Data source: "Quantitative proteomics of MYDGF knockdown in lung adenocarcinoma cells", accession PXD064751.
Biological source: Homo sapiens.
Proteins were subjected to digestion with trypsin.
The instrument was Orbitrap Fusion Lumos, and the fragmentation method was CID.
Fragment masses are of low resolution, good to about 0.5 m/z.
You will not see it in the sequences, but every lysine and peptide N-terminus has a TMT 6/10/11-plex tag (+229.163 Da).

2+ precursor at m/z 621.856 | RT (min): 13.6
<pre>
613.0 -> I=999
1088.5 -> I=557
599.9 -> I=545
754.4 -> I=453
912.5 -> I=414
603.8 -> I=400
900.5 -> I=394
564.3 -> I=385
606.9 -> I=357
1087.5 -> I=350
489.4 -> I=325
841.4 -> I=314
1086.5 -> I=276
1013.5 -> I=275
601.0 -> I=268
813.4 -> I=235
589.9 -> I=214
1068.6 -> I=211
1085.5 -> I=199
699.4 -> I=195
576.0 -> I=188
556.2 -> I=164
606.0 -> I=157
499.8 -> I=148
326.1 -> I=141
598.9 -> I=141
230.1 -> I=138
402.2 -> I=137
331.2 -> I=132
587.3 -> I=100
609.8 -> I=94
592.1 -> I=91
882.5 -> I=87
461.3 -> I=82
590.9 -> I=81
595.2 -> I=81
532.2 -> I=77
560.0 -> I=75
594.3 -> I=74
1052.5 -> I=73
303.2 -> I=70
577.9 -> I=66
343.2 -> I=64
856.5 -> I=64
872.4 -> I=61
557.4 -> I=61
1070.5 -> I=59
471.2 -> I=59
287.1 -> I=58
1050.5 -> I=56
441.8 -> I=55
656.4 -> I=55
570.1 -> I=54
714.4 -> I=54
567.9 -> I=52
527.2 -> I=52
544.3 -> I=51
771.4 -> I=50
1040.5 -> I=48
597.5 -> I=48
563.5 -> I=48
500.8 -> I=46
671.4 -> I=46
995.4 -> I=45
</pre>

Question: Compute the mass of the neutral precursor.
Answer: Subtract 1.00728 from the m/z and multiply the result by 2: 1241.697 Da.

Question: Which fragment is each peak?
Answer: 303.2 a1; 326.1 y3-NH3; 331.2 b1; 343.2 y3; 402.2 b2; 461.3 a3; 471.2 b3-H2O; 489.4 b3; 527.2 y5-NH3; 544.3 y5; 613.0 parent-H2O++; 699.4 b5; 754.4 y7; 813.4 b6; 841.4 y8; 882.5 b7-H2O; 900.5 b7; 912.5 y9; 1050.5 b9-H2O; 1068.6 b9

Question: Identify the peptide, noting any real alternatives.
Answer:
1. TASPINSPAR - secure

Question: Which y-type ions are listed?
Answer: y3, y5, y7, y8 and y9.

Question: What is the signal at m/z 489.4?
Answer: Identity of m/z 489.4: b3 - the first 3 residues (TAS), charge 1+.

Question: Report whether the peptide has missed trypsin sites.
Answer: No.

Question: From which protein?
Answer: Fibronectin type III and SPRY domain-containing protein 1 (FSD1, Q9BTV5), residues 311 to 320.